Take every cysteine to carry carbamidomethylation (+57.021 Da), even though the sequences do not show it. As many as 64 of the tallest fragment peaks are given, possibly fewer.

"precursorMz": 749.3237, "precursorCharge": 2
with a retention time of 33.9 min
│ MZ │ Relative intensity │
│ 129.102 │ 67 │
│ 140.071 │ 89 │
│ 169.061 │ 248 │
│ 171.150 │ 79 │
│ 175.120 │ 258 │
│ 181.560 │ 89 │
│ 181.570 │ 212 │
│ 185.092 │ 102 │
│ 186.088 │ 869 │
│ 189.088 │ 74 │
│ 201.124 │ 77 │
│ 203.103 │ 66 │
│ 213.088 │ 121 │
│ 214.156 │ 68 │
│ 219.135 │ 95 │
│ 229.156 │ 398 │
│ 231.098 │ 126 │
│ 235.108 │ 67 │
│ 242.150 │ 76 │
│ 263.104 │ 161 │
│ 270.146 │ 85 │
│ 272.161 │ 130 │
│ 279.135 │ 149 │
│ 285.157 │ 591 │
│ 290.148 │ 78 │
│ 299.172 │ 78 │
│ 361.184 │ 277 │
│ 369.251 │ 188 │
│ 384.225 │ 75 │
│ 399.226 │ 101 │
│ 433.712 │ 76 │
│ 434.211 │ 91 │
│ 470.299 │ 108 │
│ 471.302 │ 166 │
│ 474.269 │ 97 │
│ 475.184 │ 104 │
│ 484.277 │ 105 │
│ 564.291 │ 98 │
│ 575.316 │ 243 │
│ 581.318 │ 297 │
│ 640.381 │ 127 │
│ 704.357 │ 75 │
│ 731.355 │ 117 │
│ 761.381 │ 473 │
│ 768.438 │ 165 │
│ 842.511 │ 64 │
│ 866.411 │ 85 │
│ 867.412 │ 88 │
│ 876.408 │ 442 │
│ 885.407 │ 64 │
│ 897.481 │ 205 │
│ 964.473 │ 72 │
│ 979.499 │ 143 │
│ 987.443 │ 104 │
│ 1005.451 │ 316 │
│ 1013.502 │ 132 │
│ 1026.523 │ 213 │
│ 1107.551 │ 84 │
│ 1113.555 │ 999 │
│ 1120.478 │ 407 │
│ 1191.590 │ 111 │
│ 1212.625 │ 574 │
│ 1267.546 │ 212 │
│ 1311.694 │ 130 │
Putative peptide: ETFDEDGETIADR
P(correct): 0.99
Mods: none
Calculated mass: 1496.6267 Da
Precursor mass error: +4.1 ppm
Intensity explained: 29%
Backbone bonds with an ion: 11 of 12
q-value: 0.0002
Protein: U1 small nuclear ribonucleoprotein component SNU71 (SNU71, P53207)
Residues: 597-609
Observed mass: 1496.633 Da
Order not fixed by the main ion series: E1-T2
Peaks accounted for: 175.120 = y1, 203.103 = a2, 213.088 = b2-H2O, 231.098 = b2, 290.148 = y2, 361.184 = y3, 474.269 = y4, 475.184 = b4-H2O, 575.316 = y5, 704.357 = y6, 761.381 = y7, 876.408 = y8, 987.443 = y9-H2O, 1005.451 = y9, 1120.478 = y10, 1267.546 = y11

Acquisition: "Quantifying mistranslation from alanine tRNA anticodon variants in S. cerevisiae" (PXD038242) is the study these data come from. This one is from Saccharomyces cerevisiae. Sample conditions: material: cells; medium: medium lacking leucine and uracil. The protease used was trypsin. The peptide ions were fragmented by HCD; the mass spectrometer was Orbitrap Eclipse.